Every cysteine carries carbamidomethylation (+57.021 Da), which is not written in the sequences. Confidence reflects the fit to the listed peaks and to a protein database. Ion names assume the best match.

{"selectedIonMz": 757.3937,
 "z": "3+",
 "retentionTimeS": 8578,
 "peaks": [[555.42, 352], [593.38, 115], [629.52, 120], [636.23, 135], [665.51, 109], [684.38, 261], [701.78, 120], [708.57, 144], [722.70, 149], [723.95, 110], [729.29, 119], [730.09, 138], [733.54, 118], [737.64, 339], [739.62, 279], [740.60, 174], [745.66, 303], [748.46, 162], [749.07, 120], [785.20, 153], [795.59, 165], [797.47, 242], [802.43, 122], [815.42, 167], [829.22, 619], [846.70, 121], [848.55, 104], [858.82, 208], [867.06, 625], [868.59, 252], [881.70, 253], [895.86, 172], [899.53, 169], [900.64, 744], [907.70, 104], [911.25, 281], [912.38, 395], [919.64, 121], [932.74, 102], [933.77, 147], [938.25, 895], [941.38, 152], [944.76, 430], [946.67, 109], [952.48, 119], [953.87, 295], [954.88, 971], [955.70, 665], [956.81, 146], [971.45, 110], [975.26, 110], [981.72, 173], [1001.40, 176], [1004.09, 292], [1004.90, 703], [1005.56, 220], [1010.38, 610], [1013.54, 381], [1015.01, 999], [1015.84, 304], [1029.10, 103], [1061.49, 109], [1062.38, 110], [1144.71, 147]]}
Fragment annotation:
m/z 555.42: y5
m/z 593.38: b5
m/z 629.52: b11^2+
m/z 684.38: y6
m/z 737.64: b13^2+
m/z 797.47: y7
m/z 868.59: b8
m/z 912.38: y8
m/z 944.76: b17^2+
m/z 1010.38: y18^2+ or b18^2+
m/z 1013.54: y9
m/z 1144.71: b10
Candidate sequences: {"K[Label:13C(6)15N(2)]DEVLAGFLYLTDLEGDMPK[Label:13C(6)15N(2)]": 0.99}
Formula: C90[13C]12H160N18[15N]4O33S; Theoretical neutral mass: 2269.1523 Da; Precursor mass error: +3.1 ppm; Share of listed intensity explained: 21%; Protein's organism: Staphylococcus aureus

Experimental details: Sample species: Staphylococcus aureus subsp. aureus str. Newman. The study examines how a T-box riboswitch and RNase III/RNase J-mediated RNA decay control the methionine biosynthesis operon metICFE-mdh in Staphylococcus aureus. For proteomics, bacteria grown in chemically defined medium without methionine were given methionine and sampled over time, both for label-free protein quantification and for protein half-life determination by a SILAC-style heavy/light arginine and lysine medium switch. Proteins were digested with trypsin. MS2 fragmentation method: CID. Expect fragment mass errors of up to 0.5 m/z.